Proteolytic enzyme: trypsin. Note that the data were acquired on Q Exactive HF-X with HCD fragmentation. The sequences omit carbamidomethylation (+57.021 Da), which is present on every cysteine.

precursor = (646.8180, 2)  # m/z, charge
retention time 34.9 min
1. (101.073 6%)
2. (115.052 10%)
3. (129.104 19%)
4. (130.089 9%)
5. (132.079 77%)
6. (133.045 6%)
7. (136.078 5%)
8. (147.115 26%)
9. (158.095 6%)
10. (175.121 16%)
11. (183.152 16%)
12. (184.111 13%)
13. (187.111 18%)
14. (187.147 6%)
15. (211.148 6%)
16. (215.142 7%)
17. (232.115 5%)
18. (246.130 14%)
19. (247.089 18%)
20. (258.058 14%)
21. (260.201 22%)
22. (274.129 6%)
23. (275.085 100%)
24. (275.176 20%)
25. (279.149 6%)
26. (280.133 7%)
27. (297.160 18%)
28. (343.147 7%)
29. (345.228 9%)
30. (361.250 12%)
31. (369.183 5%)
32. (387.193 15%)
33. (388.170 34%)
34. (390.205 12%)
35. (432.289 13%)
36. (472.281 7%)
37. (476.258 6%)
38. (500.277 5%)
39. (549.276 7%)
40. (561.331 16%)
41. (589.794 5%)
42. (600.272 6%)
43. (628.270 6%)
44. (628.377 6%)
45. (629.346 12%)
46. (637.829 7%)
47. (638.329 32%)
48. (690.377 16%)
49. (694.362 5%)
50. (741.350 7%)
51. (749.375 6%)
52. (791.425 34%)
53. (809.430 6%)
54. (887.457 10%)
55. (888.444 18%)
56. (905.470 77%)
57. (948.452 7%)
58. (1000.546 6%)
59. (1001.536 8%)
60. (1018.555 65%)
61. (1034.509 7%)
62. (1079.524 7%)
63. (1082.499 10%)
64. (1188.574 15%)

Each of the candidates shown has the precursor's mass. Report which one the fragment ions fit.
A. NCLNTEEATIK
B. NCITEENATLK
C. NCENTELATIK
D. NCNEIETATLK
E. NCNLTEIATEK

Choose A, NCLNTEEATIK. The b and y ions that match come to 12 for A, 9 for B, 7 for C, 7 for D and 7 for E.

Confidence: high, 99%
Fragment assignments: y1 147.12; y2 260.20; y3 361.25; y4 432.29; y5 561.33; y6 690.38; y7 791.43; y8 905.47; y9 1018.56; y10²⁺ 589.79; b2 275.09; b3 388.17; y1-H2O 129.10; y1-NH3 130.09; y8-H2O 887.46; y8-NH3 888.44; y9-H2O 1000.55; y9-NH3 1001.54; b2-NH3 258.06; a2 247.09; int TI-CO 187.15; int TI 215.14; imm C(cam) 133.05